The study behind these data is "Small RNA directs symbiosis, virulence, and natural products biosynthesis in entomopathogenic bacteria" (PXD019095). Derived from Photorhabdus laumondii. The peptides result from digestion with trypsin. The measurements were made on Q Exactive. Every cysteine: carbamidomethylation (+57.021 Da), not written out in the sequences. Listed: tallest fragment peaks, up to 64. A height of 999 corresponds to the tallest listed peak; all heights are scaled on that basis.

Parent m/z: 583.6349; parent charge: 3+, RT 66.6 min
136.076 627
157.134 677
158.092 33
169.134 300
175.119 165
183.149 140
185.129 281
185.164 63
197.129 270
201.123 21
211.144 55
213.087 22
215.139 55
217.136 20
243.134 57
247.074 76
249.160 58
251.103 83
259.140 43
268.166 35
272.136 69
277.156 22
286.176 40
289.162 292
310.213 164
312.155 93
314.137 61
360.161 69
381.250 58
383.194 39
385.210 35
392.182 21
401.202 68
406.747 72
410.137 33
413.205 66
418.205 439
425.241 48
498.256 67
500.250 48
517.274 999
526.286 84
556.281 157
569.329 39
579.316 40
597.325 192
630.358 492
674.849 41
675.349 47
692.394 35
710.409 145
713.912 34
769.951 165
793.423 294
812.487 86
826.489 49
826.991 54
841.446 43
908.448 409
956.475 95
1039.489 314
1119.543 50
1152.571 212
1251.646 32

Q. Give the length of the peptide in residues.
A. It has 15 residues.

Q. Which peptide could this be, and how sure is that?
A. AITDPVLMDYLVENR (confidence 0.99)

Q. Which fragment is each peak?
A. 517.274 y4+ | 157.134 a2+ | 136.076 imm(Y) | 630.358 y5+ | 418.205 y3+ | 908.448 y7+ | 1039.489 y8+ | 169.134 internal-PV-CO | 793.423 y6+ | 289.162 y2+ | 185.129 b2+ | 197.129 internal-PV | 1152.571 y9+ | 597.325 b6+ | 175.119 y1+ | 310.213 internal-PVL | 556.281 internal-PVLMD | 710.409 b7+ | 956.475 b9+ | 312.155 internal-DPV | 247.074 internal-MD | 360.161 internal-LMD | 272.136 y2-NH3+ | 401.202 b4+ | 498.256 b5+ | 413.205 internal-TDPV | 314.137 internal-TDP | 249.160 internal-YL-CO | 215.139 internal-IT | 1119.543 b10+ | 425.241 internal-DPVL | 500.250 y4-NH3+ | 675.349 y11++ isotope | 259.140 y4++ | 841.446 b8+ | 674.849 y11++ | 579.316 b6-H2O+ | 286.176 b3+ | 383.194 b4-H2O+ | 569.329 a6+ | 268.166 b3-H2O+ | 692.394 b7-H2O+ | 410.137 internal-MDY | 158.092 y1-NH3+ | 1251.646 y10+ | 213.087 internal-DP | 277.156 internal-YL | 392.182 internal-DYL

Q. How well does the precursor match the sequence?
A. Calculation gives m/z 583.6344, hence an error of +0.8 ppm.

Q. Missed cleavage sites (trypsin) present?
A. Missed cleavages: none.

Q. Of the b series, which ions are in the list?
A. b2, b3, b4, b5, b6, b7, b8, b9 and b10.

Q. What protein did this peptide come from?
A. Adenosine deaminase (add, Q7N4H5), residues 225 to 239.